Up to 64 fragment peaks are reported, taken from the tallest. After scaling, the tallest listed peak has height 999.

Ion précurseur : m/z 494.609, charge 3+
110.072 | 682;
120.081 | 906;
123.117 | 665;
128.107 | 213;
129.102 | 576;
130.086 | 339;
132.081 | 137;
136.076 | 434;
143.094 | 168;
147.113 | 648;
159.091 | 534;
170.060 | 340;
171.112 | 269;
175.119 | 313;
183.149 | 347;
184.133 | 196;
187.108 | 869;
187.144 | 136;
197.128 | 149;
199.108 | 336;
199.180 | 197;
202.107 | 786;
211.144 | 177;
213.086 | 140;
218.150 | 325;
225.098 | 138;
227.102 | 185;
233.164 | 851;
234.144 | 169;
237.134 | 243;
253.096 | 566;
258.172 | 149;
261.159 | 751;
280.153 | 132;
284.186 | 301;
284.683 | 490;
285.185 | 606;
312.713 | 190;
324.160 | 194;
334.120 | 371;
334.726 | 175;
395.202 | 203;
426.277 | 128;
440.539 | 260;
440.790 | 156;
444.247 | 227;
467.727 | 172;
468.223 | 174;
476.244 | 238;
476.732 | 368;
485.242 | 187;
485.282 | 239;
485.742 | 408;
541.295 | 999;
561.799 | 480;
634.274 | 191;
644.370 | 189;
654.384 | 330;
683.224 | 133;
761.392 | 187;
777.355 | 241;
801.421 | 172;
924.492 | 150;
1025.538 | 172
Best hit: LFVPTGDGIHQVAK [90%]
Modifications: none
Formula: C68H108N18O19
Bonds covered: 6 of 13
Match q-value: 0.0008
Precursor neutral mass: 1480.805 Da
Order not shown by the fragments: L1-F2, G6-V12
Interpreted peaks: imm H 110.072, imm F 120.081, y1-18 129.102, y1-17 130.086, y1 147.113, y2 218.150, a2 233.164, b2 261.159, y11(2+) 561.799, y9 924.492, y10 1025.538

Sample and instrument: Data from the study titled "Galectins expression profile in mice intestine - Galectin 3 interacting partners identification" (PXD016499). Sample organism: Mus musculus. Digestion protease: trypsin. Fragmentation mode: HCD.